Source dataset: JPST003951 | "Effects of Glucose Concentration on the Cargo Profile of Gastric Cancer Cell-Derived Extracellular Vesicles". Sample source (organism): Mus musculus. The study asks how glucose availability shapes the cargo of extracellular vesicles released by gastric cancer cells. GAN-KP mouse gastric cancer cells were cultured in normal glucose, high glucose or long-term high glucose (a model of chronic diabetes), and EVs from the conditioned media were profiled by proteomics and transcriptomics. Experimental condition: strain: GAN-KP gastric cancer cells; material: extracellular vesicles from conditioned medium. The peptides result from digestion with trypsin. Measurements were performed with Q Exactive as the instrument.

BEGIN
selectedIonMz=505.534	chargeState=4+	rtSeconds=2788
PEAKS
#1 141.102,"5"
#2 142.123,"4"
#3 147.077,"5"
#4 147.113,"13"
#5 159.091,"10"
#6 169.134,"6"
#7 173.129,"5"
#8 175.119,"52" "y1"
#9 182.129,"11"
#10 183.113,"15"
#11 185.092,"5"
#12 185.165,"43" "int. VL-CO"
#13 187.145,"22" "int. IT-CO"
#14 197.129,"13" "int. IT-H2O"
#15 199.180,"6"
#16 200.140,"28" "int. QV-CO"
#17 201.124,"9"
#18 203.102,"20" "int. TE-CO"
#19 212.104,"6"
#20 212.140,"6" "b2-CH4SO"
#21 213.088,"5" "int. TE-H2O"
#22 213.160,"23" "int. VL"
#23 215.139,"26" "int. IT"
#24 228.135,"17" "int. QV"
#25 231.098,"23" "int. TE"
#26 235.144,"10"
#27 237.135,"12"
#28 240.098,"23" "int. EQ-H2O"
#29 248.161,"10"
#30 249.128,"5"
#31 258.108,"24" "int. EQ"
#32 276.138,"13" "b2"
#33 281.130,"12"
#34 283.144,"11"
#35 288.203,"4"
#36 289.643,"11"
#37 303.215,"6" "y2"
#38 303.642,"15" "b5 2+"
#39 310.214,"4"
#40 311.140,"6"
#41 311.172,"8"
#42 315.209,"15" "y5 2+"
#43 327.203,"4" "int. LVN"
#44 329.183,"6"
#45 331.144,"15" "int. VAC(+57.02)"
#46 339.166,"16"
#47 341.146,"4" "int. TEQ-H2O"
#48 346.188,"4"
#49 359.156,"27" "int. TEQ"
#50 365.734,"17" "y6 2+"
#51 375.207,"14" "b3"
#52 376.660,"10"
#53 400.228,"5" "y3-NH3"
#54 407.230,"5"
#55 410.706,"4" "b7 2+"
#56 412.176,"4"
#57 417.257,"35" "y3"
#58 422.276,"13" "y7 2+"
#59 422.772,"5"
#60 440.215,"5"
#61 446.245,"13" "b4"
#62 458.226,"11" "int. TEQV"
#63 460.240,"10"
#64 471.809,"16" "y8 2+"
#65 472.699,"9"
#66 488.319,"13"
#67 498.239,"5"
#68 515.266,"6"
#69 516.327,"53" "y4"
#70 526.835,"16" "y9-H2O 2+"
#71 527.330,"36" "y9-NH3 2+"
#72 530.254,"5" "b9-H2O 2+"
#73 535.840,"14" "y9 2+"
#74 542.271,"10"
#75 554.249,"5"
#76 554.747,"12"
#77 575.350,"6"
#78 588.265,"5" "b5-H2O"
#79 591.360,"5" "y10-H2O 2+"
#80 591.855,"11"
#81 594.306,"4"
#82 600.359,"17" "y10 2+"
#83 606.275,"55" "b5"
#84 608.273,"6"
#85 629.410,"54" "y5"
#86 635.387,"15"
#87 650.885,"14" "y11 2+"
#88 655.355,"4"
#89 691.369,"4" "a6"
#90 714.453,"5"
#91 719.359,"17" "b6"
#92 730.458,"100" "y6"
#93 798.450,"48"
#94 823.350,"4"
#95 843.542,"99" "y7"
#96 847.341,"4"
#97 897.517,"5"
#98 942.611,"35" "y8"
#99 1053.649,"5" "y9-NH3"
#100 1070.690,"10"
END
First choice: M(+15.99)KVAC(+57.02)ITEQVLTLVNKR
Posterior probability: 0.99
Calculated mass: 2018.1017 Da | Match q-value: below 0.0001 | From protein: Dolichyl-diphosphooligosaccharide--protein glycosyltransferase subunit 1 (Rpn1, Q91YQ5) | Order taken from the database: M1-K2